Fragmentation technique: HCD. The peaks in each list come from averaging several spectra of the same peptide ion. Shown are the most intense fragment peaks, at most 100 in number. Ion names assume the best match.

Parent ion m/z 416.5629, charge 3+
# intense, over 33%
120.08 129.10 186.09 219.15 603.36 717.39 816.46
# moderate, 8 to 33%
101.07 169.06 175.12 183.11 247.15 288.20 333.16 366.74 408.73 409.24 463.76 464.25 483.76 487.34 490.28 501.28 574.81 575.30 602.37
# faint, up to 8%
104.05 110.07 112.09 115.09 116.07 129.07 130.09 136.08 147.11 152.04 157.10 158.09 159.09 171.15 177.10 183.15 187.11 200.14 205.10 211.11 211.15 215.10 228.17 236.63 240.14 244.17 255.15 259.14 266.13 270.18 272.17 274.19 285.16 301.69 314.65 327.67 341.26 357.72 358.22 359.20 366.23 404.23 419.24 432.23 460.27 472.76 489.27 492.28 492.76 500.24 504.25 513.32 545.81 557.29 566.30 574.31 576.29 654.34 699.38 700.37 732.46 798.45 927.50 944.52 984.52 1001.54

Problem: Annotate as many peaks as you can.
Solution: 175.12 (y1 +R) | 288.20 (y2 +L) | 487.34 (y4 +AK) | 244.17 (y4 2+) | 602.37 (y5 +D) | 301.69 (y5 2+) | 717.39 (y6 +D) | 359.20 (y6 2+) | 816.46 (y7 +V) | 408.73 (y7 2+) | 944.52 (y8 +Q) | 472.76 (y8 2+) | 1001.54 (y9 +G) | 501.28 (y9 2+) | 574.81 (y10 2+ +F) | 247.15 (b2 +VF) | 432.23 (b4 +GQ) | 158.09 (y1-NH3) | 200.14 (y3-NH3 2+) | 699.38 (y6-H2O) | 700.37 (y6-NH3) | 798.45 (y7-H2O) | 927.50 (y8-NH3) | 463.76 (y8-H2O 2+) | 464.25 (y8-NH3 2+) | 984.52 (y9-NH3) | 492.76 (y9-NH3 2+) | 566.30 (y10-NH3 2+) | 219.15 (a2) | 404.23 (a4) | 177.10 (int(FG-CO)) | 186.09 (int(GQ)) | 187.11 (int(VD-CO)) | 205.10 (int(FG)) | 215.10 (int(VD)) | 285.16 (int(GQV)) | 333.16 (int(FGQ)) | 101.07 (Q immonium) | 112.09 (R-NH3 immonium) | 120.08 (F immonium) | 409.24 (y7 2+ iso1)

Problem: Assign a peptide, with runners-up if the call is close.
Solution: {"VFGQVDDAKLR": "near certain, 99%"}